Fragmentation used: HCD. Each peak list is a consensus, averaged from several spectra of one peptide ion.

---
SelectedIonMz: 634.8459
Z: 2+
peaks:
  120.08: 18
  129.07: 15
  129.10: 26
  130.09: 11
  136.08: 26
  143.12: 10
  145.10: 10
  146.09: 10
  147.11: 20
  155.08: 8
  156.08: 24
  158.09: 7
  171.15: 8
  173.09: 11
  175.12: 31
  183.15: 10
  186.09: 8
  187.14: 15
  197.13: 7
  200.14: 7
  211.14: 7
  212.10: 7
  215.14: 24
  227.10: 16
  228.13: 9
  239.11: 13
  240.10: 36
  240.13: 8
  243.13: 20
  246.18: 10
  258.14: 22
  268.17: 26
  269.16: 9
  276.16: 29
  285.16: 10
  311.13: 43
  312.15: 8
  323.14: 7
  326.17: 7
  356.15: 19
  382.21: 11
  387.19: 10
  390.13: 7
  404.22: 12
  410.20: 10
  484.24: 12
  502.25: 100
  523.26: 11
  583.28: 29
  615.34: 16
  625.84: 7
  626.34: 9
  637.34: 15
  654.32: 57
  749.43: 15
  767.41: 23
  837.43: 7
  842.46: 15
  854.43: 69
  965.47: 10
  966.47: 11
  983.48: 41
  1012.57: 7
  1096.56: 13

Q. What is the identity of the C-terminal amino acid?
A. K, lysine.

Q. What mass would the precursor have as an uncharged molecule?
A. 1267.677 Da, i.e. (m/z − 1.00728) × 2.

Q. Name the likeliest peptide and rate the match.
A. QQAVNLLPEEK (prob. 0.99)

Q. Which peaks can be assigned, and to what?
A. 129.10 [y(1)-H2O] | 130.09 [y(1)-NH3] | 147.11 [y(1)] | 239.11 [b(2)-H2O] | 240.10 [b(2)-NH3] | 258.14 [y(2)-H2O] | 276.16 [y(2)] | 285.16 [internal AVN] | 311.13 [b(3)-NH3] | 356.15 [internal PEE] | 387.19 [y(3)-H2O] | 410.20 [b(4)-NH3] | 484.24 [y(4)-H2O] | 502.25 [y(4)] | 523.26 [b(5)-H2O] | 615.34 [y(5)] | 625.84 [p-H2O++] | 626.34 [p-NH3++] | 637.34 [b(6)-NH3] | 749.43 [b(7)-H2O] | 842.46 [y(7)] | 1012.57 [y(9)]

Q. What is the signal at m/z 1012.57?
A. The signal at m/z 1012.57 corresponds to y(9), namely the last 9 residues (AVNLLPEEK), charge 1+.

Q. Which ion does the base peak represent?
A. The peak at m/z 502.25 is the ion y(4), which here means the last 4 residues (PEEK), charge 1+.